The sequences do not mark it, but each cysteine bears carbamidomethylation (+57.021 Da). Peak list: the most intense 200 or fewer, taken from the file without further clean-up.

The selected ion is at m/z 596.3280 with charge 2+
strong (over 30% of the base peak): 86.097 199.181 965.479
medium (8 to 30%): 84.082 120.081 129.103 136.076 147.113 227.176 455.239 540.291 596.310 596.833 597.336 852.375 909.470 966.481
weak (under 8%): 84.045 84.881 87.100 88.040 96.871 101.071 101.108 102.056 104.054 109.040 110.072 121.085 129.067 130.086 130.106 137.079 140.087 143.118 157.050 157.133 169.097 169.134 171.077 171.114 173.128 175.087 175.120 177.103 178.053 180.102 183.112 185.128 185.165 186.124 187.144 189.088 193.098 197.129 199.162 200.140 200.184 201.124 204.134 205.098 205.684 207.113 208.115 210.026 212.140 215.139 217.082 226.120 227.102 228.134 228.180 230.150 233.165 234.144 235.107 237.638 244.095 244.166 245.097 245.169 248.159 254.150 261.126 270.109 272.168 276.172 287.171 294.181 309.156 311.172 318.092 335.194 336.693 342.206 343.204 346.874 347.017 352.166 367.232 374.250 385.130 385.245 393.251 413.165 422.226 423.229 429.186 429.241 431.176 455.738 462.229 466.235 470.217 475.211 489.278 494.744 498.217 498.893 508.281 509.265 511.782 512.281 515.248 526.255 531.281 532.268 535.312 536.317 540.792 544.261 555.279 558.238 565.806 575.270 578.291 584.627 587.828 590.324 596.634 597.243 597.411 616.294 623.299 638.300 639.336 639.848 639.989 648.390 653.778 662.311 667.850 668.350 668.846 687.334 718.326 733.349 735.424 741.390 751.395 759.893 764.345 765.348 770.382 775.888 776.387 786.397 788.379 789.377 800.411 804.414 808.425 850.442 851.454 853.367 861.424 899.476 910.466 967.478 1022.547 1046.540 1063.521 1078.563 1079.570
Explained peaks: y1 +K (147.113) | y2 +S (234.144) | y3 +T (335.194) | y4 +S (422.226) | y5 +I (535.312) | y6 +I (648.390) | y7 +S (735.424) | y8 +D (850.442) | y9 +D (965.479) | y10 +I (1078.563) | b2 +II (227.176) | b3 +D (342.206) | b5 +DS (544.261) | y1-H2O (129.103) | y1-NH3 (130.086) | b5-H2O (526.255) | b6-H2O (639.336) | a2 (199.181) | internal ST-H2O (171.077) | internal SI-CO (173.128) | internal SI-H2O (183.112) | internal ST (189.088) | internal SI (201.124) | internal DDS (318.092) | internal IDDS (431.176) | Imm-K-NH3 (84.082) | Imm-L/I (86.097) | Imm-D (88.040) | Imm-K (101.108) | Imm-L/I 13C (87.100) | y1-H2O 13C (130.106) | a2 13C (200.184) | b2 13C (228.180) | y4 13C (423.229) | y5 13C (536.317) | y9 13C (966.481) | y9 13C2 (967.478) | y10 13C (1079.570)
Assignment: IIDDSIISTSK - 99%
Monoisotopic mass: 1190.6394 Da
Mass error: +1.7 ppm
Bond coverage: 10 of 10
Source protein: Vacuole transporter chaperone complex subunit 5 (VTC5, P38966)
Residues: 295-305
Measured neutral mass: 1190.641 Da

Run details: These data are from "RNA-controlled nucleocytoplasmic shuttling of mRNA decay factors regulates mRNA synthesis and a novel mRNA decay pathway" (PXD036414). The sample was taken from Saccharomyces cerevisiae. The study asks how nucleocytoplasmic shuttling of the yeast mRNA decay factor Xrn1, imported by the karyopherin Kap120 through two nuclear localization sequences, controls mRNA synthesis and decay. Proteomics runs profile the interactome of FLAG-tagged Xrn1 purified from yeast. Experimental condition: treatment: anti-FLAG pull-down (bait Xrn1-FLAG); extract: SDS-PAGE in-gel tryptic digest. The digesting enzyme was trypsin. Measured on Q Exactive (HCD).